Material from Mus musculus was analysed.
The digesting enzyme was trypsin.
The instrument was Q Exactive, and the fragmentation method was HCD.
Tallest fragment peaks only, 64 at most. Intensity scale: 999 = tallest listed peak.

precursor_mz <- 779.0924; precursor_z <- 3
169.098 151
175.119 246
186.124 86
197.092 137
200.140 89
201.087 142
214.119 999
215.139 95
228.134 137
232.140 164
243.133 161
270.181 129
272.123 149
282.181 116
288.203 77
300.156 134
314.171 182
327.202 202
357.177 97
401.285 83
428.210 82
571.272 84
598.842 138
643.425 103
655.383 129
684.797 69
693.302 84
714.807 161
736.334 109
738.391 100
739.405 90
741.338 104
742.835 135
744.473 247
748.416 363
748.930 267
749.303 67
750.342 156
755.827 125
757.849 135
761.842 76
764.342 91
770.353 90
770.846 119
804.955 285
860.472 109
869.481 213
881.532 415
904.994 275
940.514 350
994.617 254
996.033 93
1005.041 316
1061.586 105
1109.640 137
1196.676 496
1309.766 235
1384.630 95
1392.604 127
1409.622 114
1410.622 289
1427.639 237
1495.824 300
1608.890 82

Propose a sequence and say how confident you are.
VNLEAAELGEISDIHTK(+114.04)LLR 99%

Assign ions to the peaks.
175.119: y1
186.124: a2
197.092: b2-NH3
200.140: int. NL-CO
201.087: int. EA
214.119: b2
215.139: int. LE-CO
228.134: int. NL
243.133: int. LE
272.123: int. EAA
288.203: y2
300.156: int. ELG
314.171: int. LEA
327.202: b3
357.177: int. NLE
401.285: y3
598.842: y9++
643.425: y4
655.383: y10++
739.405: y12-H2O++
744.473: y5
748.416: y12++
804.955: y13++
860.472: y14-H2O++
869.481: y14++
881.532: y6
904.994: y15++
940.514: y16++
994.617: y7
996.033: y17-H2O++
1005.041: y17++
1061.586: y18++
1109.640: y8
1196.676: y9
1309.766: y10
1495.824: y12

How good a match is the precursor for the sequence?
m/z (calc) = 779.0921; error = +0.4 ppm.